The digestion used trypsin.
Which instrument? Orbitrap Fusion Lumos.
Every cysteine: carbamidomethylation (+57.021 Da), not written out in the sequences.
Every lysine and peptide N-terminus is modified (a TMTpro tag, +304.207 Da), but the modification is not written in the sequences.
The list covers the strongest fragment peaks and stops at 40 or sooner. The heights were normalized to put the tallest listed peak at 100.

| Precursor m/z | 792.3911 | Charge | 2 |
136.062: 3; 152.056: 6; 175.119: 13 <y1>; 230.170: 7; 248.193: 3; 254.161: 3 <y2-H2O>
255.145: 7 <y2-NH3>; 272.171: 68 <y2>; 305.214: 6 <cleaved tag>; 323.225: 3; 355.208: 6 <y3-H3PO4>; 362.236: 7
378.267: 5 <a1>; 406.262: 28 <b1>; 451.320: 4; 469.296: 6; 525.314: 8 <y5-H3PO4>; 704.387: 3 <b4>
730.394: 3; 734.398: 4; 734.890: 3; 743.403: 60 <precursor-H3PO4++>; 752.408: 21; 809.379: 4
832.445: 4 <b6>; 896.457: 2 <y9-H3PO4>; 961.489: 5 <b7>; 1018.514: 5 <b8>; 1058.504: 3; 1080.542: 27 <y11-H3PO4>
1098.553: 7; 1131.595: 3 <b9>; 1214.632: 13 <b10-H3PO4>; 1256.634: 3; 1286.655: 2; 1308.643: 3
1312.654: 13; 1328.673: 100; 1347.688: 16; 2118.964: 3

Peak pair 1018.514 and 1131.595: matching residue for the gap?
Peak-to-peak difference 113.081; matches leucine or isoleucine (L/I), residue mass 113.084.

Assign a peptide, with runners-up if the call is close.
TPSNGAEGLT(+79.97)PR
Estimated confidence: high, 99%

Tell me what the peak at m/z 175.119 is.
m/z 175.119 represents y1, namely the last residue (R), charge 1+.

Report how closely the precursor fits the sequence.
The calculated m/z is 792.3911, so the error is 0.0 ppm.

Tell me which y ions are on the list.
y1 and y2.

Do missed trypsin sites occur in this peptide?
It has none.